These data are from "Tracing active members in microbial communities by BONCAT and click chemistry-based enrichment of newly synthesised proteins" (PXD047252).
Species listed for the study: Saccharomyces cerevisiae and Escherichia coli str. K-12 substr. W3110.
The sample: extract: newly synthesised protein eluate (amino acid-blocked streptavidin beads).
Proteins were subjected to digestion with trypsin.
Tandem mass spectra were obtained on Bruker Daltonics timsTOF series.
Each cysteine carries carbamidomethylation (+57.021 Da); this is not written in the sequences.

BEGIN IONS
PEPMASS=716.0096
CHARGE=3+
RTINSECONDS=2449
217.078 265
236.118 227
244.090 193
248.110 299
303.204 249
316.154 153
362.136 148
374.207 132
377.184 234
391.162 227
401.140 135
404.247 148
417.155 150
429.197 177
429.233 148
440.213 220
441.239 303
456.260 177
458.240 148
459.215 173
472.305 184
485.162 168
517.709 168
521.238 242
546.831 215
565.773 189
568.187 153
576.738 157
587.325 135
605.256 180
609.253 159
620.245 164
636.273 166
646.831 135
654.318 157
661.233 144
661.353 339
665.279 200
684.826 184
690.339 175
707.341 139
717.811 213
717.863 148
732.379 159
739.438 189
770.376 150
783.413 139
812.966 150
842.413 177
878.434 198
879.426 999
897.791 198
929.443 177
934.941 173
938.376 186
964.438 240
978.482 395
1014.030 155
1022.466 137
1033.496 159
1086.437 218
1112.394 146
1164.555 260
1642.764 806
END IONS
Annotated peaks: 404.247 (y3+), 661.353 (y6+), 879.426 (y8+), 440.213 (y8++), 978.482 (y9+), 1164.555 (y10+), 1642.764 (y14+), 878.434 (y15++), 244.090 (b3+), 391.162 (b4+), 964.438 (b9-H2O+)
Assignment: GADFIYTDVWVSMGEAKEK
Posterior probability: 90%
Elemental formula: C97H144N22O31S; Theoretical neutral mass: 2145.0089 Da; Error: -0.9 ppm; From protein: Ornithine carbamoyltransferase (argI, Q8XCB8); Residues: 225-243; Taxon: Escherichia coli; Measured neutral mass: 2145.007 Da; Order not fixed by the main ion series: G1-D3, Y6-V9, S12-M13, G14-A16, K17-K19